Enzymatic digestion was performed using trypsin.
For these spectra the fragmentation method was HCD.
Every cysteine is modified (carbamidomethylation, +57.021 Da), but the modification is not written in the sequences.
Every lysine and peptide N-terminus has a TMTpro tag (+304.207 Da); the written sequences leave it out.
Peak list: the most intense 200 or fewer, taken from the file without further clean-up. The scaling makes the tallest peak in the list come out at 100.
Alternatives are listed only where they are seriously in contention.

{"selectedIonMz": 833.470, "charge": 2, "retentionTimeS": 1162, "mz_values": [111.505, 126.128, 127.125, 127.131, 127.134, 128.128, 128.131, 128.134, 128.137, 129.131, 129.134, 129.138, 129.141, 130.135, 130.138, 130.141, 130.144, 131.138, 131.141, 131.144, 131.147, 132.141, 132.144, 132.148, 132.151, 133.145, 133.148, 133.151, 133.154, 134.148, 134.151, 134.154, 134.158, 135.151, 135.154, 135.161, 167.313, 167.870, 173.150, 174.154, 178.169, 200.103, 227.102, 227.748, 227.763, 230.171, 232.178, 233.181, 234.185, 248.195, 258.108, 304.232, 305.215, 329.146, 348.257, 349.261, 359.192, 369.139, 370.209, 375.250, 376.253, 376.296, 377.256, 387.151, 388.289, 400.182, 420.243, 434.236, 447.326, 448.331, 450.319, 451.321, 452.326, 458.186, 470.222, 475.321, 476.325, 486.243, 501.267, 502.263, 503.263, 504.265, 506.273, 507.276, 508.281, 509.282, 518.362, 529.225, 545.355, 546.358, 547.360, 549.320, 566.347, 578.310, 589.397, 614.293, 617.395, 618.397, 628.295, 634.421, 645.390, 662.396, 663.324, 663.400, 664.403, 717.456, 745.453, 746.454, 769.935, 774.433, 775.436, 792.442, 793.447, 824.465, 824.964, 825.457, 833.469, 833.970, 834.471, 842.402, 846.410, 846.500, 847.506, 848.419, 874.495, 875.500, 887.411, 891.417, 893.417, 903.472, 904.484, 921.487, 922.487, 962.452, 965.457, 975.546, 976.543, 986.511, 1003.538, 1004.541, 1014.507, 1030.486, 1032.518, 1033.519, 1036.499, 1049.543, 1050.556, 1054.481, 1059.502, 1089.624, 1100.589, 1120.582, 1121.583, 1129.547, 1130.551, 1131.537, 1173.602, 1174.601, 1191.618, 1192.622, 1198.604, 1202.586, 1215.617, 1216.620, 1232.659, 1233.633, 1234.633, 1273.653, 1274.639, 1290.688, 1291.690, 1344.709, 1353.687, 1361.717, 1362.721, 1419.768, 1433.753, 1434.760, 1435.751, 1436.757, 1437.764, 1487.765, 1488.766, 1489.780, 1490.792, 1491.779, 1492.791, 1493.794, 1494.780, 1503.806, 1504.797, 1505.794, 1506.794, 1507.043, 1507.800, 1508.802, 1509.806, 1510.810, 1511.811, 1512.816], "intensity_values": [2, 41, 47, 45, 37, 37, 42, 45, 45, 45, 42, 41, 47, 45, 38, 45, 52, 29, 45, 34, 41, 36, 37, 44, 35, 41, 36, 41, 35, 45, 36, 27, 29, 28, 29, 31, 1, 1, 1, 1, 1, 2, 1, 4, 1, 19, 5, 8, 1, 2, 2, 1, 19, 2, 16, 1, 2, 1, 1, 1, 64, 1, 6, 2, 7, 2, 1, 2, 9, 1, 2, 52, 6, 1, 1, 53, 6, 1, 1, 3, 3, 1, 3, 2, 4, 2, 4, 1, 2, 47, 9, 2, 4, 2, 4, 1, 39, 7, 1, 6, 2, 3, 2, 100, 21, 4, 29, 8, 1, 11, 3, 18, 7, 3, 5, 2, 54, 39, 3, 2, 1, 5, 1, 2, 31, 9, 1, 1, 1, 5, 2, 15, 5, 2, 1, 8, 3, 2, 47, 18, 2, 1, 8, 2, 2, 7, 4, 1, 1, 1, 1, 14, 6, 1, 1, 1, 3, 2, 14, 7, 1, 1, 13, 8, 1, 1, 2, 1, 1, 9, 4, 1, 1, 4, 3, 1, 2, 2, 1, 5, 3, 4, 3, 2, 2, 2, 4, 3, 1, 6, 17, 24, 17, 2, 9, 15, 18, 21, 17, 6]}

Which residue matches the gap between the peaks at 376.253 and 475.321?
The spacing of 99.068 matches valine (V), whose residue mass is 99.068.

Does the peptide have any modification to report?
The answer is no.

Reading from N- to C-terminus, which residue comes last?
Lysine, K.

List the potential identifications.
* AVAAQEEPDK - 0.99

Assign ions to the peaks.
tag reporter = 126.128; tag reporter = 127.125; tag reporter = 127.131; tag reporter = 127.134; tag reporter = 128.128; tag reporter = 128.131; tag reporter = 128.134; tag reporter = 128.137; tag reporter = 129.131; tag reporter = 129.134; tag reporter = 129.138; tag reporter = 129.141; tag reporter = 130.135; tag reporter = 130.138; tag reporter = 130.141; tag reporter = 130.144; tag reporter = 131.138; tag reporter = 131.141; tag reporter = 131.144; tag reporter = 131.147; tag reporter = 132.141; tag reporter = 132.144; tag reporter = 132.148; tag reporter = 132.151; tag reporter = 133.145; tag reporter = 133.148; tag reporter = 133.151; tag reporter = 133.154; tag reporter = 134.148; tag reporter = 134.151; tag reporter = 134.154; tag reporter = 134.158; tag reporter = 135.151; tag reporter = 135.154; tag reporter = 135.161; internal-AQ = 200.103; internal-EP = 227.102; internal-QE = 258.108; intact tag = 305.215; internal-AQE = 329.146; a1 = 348.257; a1 13C = 349.261; internal-QEE-H2O = 369.139; internal-VAAQ = 370.209; b1 = 376.253; b1 13C = 377.256; internal-QEE = 387.151; internal-AAQE = 400.182; a2 = 447.326; a2 13C = 448.331; y1 = 451.321; y1 13C = 452.326; internal-AQEE = 458.186; b2 = 475.321; b2 13C = 476.325; a3 = 518.362; b3 = 546.358; b3 13C = 547.360; y2-NH3 = 549.320; y2 = 566.347; a4 = 589.397; b4 = 617.395; b4 13C = 618.397; y3-H2O = 645.390; y3 = 663.400; y3 13C = 664.403; a5 = 717.456; b5 = 745.453; b5 13C = 746.454; y4-H2O = 774.433; y4-H2O 13C = 775.436; y4 = 792.442; y4 13C = 793.447; p-H2O++ = 824.465; p-H2O++ 13C = 824.964; p++ = 833.469; p++ 13C = 833.970; p++ 13C2 = 834.471; a6 = 846.500; a6 13C = 847.506; b6 = 874.495; b6 13C = 875.500; y5-H2O = 903.472; y5 = 921.487; y5 13C = 922.487; a7 = 975.546; a7 13C = 976.543; b7-NH3 = 986.511; b7 = 1003.538; b7 13C = 1004.541; y6-NH3 = 1032.518; y6-NH3 13C = 1033.519; y6 = 1049.543; b8 = 1100.589; y7 = 1120.582; y7 13C = 1121.583; y8-H2O = 1173.602; y8-H2O 13C = 1174.601; y8 = 1191.618; y8 13C = 1192.622; b9 = 1215.617; b9 13C = 1216.620; y9-NH3 = 1273.653; y9 = 1290.688; y9 13C = 1291.690

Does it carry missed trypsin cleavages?
No, none.

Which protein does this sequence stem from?
Lysine-specific demethylase 9 (RSBN1, Q5VWQ0), residues 61 to 70.

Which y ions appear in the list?
y1, y2, y3, y4, y5, y6, y7, y8 and y9.

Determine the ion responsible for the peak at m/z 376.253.
You are looking at b1 at m/z 376.253, which corresponds to the first residue (A), charge 1+.